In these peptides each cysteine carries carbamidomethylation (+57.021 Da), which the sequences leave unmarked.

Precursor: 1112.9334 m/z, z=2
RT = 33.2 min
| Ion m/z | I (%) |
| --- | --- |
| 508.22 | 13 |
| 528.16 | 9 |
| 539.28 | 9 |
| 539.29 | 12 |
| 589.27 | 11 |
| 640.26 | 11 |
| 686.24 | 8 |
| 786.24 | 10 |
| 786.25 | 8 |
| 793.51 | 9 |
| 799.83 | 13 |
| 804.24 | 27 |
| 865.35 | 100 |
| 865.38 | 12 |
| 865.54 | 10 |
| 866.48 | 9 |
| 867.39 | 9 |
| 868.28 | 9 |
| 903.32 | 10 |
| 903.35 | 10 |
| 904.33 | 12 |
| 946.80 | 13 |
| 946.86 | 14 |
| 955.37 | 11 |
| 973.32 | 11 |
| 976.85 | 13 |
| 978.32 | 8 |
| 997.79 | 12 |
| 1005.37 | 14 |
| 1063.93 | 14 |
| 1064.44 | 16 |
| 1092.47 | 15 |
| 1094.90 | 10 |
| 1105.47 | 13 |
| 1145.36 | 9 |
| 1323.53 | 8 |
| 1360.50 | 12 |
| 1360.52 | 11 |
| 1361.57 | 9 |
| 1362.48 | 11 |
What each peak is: 508.22 [y4] | 865.35 [y7 +PEM] | 1092.47 [y9 +NI] | 955.37 [y16(2+)] | 804.24 [b7] | 903.32 [b8 +V] | 1360.50 [b12] | 946.86 [y16-NH3(2+)] | 528.16 [b5-H2O] | 786.25 [b7-H2O] | 1063.93 [parent-H3PO4(2+)]
Best candidate: EADDDEEVDDNIPEMPS[Phospho]PK (prob. 0.90)
Modifications: phosphorylation on S17 | Molecular formula: C87H134N21O43PS | Theoretical neutral mass: 2223.8403 Da | Mass error: +5.4 ppm | Bond coverage: 6 of 18 | Organism: Homo sapiens | Observed mass: 2223.852 Da

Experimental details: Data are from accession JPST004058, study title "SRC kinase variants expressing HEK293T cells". Sample origin: Homo sapiens. Sample details: strain: HEK293T; material: cell lysate; extract: TiO2 phosphopeptide enrichment. Proteins were cut into peptides with trypsin.